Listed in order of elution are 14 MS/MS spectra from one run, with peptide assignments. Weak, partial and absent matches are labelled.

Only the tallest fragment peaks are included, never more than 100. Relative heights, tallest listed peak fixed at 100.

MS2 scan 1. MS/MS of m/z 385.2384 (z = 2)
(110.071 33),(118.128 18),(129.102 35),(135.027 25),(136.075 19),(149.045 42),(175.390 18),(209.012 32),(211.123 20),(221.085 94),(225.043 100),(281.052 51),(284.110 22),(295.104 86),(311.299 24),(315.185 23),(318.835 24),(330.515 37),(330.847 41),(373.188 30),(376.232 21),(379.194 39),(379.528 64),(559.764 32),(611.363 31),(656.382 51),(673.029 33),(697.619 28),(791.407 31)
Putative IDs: unassigned

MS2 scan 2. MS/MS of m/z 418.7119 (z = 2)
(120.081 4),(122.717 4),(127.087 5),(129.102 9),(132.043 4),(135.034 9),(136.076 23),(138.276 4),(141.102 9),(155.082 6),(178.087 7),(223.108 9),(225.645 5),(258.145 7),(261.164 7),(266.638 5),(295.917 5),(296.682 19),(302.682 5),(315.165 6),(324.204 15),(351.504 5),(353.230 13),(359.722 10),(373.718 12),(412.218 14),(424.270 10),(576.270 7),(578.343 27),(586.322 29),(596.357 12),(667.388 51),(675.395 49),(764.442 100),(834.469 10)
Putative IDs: no peptide assigned

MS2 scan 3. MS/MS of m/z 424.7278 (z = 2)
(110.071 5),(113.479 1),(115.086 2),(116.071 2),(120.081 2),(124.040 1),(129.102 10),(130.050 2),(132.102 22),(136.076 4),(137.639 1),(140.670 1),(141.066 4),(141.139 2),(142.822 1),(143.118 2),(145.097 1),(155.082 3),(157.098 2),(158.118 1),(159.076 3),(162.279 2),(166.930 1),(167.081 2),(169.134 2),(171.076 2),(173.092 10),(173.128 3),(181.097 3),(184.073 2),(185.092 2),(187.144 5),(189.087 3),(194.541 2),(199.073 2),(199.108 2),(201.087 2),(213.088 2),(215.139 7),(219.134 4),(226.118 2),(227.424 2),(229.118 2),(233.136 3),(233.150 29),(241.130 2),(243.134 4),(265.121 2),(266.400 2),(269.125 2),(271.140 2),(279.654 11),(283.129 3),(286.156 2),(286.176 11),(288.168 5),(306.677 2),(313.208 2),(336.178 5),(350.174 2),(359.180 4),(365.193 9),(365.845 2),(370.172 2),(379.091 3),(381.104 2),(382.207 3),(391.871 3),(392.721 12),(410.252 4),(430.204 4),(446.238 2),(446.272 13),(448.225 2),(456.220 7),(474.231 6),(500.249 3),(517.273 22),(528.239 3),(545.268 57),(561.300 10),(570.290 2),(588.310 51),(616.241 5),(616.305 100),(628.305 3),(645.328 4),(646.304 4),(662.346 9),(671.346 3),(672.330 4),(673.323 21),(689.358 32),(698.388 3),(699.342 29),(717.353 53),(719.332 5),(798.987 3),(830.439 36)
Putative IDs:
- RETSAATL (0.90)
Peak assignments: y1 at 132.10, SA-H2O internal at 141.07, AT-CO internal at 145.10, AT-H2O internal at 155.08, SA internal at 159.08, TS-H2O internal at 171.08, AT internal at 173.09, TS internal at 189.09, y2-H2O at 215.14, y2 at 233.15, b2-NH3 at 269.13, y3-H2O at 286.18, b7-H2O(2+) at 350.17, b7(2+) at 359.18, b3-NH3 at 370.17, a4 at 446.24, b4-H2O at 456.22, b4 at 474.23, a5 at 517.27, b5-NH3 at 528.24, b5 at 545.27, a6 at 588.31, b6 at 616.31, a7 at 689.36, b7-H2O at 699.34, b7 at 717.35

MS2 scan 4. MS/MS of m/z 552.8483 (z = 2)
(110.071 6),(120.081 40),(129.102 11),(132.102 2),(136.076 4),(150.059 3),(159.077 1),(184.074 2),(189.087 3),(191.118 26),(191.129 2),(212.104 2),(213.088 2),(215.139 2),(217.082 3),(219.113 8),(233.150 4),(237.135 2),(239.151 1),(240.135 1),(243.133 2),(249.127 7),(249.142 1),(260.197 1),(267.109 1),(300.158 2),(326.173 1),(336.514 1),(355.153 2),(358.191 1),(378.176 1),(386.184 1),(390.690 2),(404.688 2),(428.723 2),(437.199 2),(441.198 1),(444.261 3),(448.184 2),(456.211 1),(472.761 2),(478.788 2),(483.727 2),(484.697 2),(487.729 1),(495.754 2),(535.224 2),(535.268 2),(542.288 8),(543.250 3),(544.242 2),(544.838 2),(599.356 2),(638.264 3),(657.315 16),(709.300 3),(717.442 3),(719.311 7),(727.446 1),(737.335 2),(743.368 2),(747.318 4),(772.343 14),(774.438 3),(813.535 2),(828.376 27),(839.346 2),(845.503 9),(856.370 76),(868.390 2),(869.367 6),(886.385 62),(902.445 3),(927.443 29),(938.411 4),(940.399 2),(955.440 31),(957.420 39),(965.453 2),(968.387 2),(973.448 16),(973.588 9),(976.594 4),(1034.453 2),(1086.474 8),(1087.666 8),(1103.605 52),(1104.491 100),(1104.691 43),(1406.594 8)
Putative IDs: no reliable match
Some peaks fit a peptide that may have been co-isolated: FANDDRHVM (2+, m/z 552.75): y1 at 150.06, b2 at 219.11, y2 at 249.13, y3 at 386.18, b4 at 448.18, y4 at 542.29, y5 at 657.32, b6 at 719.31, y6 at 772.34, b7 at 856.37, y7 at 886.39, b8 at 955.44, y8 at 957.42

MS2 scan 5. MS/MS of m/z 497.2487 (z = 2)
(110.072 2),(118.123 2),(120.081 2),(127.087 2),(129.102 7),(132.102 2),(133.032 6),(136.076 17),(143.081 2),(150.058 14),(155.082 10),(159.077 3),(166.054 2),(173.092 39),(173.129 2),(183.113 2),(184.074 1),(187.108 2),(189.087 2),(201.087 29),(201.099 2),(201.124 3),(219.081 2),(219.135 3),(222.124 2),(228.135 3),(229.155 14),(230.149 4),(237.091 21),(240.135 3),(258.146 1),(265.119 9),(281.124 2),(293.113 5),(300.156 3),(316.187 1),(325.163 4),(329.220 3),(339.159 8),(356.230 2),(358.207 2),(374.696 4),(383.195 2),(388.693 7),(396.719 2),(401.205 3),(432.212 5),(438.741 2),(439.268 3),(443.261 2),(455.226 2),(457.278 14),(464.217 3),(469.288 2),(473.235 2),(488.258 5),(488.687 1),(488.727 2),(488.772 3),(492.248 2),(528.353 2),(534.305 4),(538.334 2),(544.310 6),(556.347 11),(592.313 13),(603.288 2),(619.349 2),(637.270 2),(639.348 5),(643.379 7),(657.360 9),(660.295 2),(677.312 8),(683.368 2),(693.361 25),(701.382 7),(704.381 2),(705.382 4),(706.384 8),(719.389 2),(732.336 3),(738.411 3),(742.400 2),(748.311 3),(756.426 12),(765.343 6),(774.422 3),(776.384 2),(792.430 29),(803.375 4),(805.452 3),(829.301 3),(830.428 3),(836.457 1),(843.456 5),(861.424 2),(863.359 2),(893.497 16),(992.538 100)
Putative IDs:
- YEEKQSPL (0.65)
Peak assignments: y1 at 132.10, immonium Y at 136.08, y2 at 229.16, a2 at 265.12, b2 at 293.11, y3 at 316.19, b5-H2O at 660.30, y6-H2O at 683.37, y6 at 701.38, b6-NH3 at 748.31, b6 at 765.34, y7 at 830.43
Likely interfering peptide: AEVTKQVSM (2+, m/z 496.76): y1 at 150.06, b2 at 201.09, y2 at 237.09, b3 at 300.16, b4 at 401.21, y4 at 464.22, y5 at 592.31, b6 at 657.36, y6 at 693.36, b7 at 756.43, y7 at 792.43, b8 at 843.46

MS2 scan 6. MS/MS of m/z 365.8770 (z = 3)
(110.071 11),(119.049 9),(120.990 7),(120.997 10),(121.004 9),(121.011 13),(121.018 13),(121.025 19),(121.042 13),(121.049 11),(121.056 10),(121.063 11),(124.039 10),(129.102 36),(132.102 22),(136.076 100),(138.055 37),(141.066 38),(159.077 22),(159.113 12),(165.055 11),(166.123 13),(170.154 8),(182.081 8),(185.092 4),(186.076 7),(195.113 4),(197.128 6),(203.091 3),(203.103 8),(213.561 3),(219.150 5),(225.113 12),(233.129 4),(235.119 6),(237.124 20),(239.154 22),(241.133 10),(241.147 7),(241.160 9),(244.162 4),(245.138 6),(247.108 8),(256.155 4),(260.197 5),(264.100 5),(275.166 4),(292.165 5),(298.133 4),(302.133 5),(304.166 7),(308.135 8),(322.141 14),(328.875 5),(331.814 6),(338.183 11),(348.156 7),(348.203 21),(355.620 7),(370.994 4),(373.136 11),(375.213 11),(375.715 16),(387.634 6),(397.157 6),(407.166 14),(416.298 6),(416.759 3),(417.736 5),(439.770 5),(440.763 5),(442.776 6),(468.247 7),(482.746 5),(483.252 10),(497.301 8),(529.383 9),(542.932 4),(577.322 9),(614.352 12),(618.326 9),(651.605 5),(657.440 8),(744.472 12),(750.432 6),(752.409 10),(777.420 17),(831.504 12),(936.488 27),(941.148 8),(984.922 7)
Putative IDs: no peptide assigned

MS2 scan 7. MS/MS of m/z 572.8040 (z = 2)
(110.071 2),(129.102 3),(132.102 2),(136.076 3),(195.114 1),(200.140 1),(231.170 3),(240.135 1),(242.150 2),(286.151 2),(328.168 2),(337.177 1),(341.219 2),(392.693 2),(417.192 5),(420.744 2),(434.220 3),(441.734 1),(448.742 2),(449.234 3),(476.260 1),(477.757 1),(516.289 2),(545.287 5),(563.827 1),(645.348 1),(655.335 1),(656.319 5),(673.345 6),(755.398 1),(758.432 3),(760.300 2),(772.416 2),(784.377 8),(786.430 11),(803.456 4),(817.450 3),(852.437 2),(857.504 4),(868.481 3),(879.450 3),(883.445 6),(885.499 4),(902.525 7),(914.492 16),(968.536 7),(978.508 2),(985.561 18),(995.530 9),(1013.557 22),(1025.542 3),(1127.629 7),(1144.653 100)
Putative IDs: not identified

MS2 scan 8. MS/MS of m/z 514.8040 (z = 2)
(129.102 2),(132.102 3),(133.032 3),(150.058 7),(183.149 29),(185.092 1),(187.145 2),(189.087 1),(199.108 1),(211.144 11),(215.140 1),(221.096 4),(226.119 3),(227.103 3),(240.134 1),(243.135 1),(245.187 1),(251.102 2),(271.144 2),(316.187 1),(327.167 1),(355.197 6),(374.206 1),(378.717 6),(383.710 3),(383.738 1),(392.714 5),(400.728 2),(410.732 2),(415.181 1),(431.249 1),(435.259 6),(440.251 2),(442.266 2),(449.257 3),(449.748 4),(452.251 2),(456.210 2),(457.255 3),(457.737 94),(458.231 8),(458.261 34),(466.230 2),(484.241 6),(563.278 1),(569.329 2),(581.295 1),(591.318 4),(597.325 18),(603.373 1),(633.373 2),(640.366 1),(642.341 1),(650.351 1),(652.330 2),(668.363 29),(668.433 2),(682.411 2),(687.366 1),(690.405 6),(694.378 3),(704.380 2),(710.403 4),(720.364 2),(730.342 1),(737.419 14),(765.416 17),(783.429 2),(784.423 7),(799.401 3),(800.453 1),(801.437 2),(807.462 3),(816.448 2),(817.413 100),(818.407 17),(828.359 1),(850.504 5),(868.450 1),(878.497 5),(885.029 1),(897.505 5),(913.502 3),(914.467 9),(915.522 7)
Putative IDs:
- LPQSKETLL (0.90)
Peak assignments: y1 at 132.10, a2 at 183.15, b2 at 211.14, y2 at 245.19, b7-H2O(2+) at 383.71, b7(2+) at 392.71, y7-H2O(2+) at 400.73, b8-H2O(2+) at 440.25, b8(2+) at 449.26, y8-NH3(2+) at 449.75, y8(2+) at 458.26, y5 at 603.37, y6 at 690.41, b7 at 784.42, y7-H2O at 800.45, y7-NH3 at 801.44, b8 at 897.51, y8 at 915.52
Likely interfering peptide: LPPEKELAM (2+, m/z 514.28): y1 at 150.06, y2 at 221.10, y5 at 591.32, b6 at 694.38, y6 at 720.36, b7 at 807.46, y7 at 817.41, b8 at 878.50, y8 at 914.47

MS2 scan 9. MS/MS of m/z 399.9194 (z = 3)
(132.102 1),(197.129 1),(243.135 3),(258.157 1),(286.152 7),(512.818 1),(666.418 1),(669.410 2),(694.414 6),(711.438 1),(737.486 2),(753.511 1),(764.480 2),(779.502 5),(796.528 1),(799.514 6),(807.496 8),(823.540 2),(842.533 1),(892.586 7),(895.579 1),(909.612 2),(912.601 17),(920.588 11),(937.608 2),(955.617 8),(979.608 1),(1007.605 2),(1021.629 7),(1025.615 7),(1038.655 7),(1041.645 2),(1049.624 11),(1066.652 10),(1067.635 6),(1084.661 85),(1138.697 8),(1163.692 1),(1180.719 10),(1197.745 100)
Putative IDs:
- ELRRRLLEL (0.90)
Peak assignments: y1 at 132.10, b2 at 243.14, b5-NH3 at 694.41, b5 at 711.44, y6 at 799.51, b6-NH3 at 807.50, a7 at 909.61, b7-NH3 at 920.59, b7 at 937.61, y7 at 955.62, a8 at 1038.66, b8-NH3 at 1049.62, b8 at 1066.65, precursor at 1197.75

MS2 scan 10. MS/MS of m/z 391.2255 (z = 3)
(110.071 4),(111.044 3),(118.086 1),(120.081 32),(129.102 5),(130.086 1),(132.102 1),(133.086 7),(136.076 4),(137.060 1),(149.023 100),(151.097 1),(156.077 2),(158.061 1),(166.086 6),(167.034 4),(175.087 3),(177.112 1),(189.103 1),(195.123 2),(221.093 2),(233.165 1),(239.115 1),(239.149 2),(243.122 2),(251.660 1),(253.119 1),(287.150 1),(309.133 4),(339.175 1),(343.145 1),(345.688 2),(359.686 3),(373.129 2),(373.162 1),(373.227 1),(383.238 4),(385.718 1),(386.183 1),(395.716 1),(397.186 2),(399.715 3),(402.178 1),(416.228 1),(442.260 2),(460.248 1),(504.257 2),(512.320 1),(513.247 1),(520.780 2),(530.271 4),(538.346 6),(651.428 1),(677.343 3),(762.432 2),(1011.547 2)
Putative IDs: no reliable match

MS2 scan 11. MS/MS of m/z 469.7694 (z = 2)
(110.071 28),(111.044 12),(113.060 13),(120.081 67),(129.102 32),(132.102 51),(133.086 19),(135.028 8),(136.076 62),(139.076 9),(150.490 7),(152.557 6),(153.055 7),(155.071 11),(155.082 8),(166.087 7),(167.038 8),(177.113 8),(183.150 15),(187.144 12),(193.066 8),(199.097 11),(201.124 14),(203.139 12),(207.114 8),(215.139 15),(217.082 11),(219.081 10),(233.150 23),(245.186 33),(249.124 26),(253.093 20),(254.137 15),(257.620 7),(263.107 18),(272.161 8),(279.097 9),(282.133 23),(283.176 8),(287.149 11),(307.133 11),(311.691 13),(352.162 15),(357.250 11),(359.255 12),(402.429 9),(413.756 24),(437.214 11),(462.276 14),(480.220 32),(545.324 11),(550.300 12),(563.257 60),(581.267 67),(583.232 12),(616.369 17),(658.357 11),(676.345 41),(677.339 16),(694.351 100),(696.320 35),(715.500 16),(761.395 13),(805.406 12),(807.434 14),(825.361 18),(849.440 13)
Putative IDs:
- HDVQTLLL (0.95)
Peak assignments: immonium H at 110.07, y1 at 132.10, y2 at 245.19, b2 at 253.09, b5-H2O(2+) at 282.13, b3 at 352.16, b4 at 480.22, b5-H2O at 563.26, b5 at 581.27, b6-H2O at 676.35, b6 at 694.35, b7 at 807.43

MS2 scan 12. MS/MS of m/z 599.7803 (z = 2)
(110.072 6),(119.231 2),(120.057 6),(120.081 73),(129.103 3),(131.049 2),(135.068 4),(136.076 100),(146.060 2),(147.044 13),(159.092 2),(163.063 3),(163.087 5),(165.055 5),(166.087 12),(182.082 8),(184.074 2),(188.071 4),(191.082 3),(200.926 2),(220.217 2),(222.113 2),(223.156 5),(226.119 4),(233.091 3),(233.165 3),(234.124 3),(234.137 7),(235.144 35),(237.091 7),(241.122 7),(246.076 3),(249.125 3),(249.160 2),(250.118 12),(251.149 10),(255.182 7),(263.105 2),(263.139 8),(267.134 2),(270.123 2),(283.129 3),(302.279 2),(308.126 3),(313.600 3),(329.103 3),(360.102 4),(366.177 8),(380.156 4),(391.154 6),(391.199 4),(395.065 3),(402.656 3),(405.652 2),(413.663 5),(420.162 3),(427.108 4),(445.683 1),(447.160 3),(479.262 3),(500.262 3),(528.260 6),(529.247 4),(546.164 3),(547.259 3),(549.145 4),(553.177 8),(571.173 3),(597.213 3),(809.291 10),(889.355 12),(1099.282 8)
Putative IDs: unidentified

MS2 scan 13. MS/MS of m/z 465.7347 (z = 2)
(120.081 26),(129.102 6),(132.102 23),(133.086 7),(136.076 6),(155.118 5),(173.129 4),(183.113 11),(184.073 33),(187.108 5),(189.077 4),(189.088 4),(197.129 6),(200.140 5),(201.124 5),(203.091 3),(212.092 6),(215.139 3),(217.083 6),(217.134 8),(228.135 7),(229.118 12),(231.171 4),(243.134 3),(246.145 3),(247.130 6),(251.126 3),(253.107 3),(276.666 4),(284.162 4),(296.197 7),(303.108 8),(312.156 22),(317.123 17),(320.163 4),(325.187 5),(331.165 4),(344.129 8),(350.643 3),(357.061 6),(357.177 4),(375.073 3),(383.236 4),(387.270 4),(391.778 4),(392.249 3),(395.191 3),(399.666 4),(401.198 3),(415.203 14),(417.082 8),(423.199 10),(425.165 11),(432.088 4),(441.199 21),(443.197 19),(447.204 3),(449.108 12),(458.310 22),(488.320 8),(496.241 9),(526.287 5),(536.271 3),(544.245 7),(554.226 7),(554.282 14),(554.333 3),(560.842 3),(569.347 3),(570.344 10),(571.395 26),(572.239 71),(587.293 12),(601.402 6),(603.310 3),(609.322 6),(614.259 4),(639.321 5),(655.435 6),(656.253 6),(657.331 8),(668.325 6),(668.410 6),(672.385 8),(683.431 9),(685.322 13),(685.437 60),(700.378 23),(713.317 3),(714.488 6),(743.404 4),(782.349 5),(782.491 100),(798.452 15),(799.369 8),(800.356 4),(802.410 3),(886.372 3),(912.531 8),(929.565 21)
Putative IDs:
- MPDVELNL (0.75)
- MPDIDLNL (0.05)
Peak assignments (first sequence): y1 at 132.10, y2-H2O at 228.14, y2-NH3 at 229.12, y2 at 246.15, b3 at 344.13, a4 at 415.20, b4 at 443.20, a5 at 544.25, b5-H2O at 554.23, b5 at 572.24, a6 at 657.33, b6 at 685.32, b7 at 799.37
Likely interfering peptide: FPNLARVL (2+, m/z 465.28): y2 at 231.17, y3 at 387.27, y4 at 458.31, y5 at 571.40, y6 at 685.44, y7 at 782.49

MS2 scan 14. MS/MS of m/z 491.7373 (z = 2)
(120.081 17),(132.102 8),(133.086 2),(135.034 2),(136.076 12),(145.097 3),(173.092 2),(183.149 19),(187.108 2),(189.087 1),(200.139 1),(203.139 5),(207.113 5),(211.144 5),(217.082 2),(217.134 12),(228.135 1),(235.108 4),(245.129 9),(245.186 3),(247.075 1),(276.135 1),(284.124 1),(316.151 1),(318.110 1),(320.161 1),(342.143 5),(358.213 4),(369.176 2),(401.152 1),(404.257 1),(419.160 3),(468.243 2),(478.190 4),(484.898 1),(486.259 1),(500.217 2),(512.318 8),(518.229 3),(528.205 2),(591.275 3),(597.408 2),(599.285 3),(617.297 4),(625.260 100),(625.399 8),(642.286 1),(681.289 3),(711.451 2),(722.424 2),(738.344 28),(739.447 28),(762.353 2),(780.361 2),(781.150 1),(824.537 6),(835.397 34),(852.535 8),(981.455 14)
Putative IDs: unidentified

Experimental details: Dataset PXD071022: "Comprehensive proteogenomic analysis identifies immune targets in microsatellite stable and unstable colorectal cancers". Derived from Homo sapiens. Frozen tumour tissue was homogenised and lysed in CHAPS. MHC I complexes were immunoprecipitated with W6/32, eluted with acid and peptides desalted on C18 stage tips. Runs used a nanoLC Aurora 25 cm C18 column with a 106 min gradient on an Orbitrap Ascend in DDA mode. Recorded for this sample: material: primary tumor tissue (large intestine); clinical group: colorectal adenocarcinoma; extract: HLA class I peptides (W6/32 immunoprecipitation). No protease digestion was performed before the peptides were measured. Acquisition instrument: Orbitrap Ascend.